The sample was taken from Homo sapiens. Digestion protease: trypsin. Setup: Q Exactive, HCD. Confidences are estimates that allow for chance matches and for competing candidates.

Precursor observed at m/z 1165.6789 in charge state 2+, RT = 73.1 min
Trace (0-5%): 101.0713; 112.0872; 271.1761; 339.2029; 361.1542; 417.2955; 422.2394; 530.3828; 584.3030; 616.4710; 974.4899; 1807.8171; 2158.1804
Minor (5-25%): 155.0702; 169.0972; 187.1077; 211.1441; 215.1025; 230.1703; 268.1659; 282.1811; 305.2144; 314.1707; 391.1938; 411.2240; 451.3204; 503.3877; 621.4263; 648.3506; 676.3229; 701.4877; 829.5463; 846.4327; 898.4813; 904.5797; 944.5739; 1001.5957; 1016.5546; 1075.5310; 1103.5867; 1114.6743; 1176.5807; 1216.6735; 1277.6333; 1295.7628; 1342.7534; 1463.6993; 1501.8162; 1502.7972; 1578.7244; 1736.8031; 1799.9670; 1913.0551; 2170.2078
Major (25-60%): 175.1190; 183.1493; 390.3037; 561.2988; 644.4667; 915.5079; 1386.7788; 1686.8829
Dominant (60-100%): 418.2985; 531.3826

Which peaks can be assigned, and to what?
101.0713 -> imm. Q | 112.0872 -> imm. R-NH3 | 169.0972 -> int PA | 175.1190 -> y1 | 187.1077 -> int VS | 268.1659 -> int PAV | 271.1761 -> y2-NH3 | 305.2144 -> intact tag | 361.1542 -> int SC[Carbamidomethyl]I | 390.3037 -> a1 | 418.2985 -> b1 | 503.3877 -> a2 | 531.3826 -> b2 | 616.4710 -> a3 | 644.4667 -> b3 | 648.3506 -> y5 | 701.4877 -> b4 | 829.5463 -> b5 | 898.4813 -> y8-NH3 | 915.5079 -> y8 | 944.5739 -> b6 | 1001.5957 -> b7 | 1016.5546 -> y9 | 1103.5867 -> y10 | 1114.6743 -> b8 | 1216.6735 -> y11 | 1386.7788 -> y13 | 1501.8162 -> y14 | 1686.8829 -> y16 | 1799.9670 -> y17 | 1913.0551 -> y18

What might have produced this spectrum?
[TMTpro]-LIIGQN[Deamidated]GILSTPAVSC[Carbamidomethyl]IIR
Certainty: 99%
Lower-ranked matches: nothing close